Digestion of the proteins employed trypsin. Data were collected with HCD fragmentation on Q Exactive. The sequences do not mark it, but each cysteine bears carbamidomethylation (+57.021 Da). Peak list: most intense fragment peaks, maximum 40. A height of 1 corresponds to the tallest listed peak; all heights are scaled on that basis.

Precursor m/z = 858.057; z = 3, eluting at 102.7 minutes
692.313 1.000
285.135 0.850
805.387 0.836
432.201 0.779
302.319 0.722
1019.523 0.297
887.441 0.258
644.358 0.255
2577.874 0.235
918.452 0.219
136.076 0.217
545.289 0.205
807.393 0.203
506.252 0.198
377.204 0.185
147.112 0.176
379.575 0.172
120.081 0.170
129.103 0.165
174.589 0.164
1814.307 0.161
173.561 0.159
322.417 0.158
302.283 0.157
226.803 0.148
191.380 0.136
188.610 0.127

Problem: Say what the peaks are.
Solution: [(147.112, "y(1)"), (377.204, "y(3)"), (506.252, "y(4)"), (692.313, "y(6)"), (805.387, "y(7)"), (1019.523, "y(9)"), (285.135, "b(2)"), (432.201, "b(3)"), (545.289, "b(4)"), (644.358, "b(5)"), (887.441, "b(7)"), (129.103, "y(1)-H2O"), (120.081, "immonium F")]

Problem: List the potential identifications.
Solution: {"FHFIVNEECTEM(+15.99)TLIGEETEK": "99%"}

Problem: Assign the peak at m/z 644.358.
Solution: m/z 644.358 = b(5); the first 5 residues (FHFIV), charge 1+.

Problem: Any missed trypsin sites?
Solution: No site was missed.

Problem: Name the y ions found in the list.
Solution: y1, y3, y4, y6, y7 and y9.

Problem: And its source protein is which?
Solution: Major urinary protein 21 (Mup21, Q80YX8), residues 75 to 95.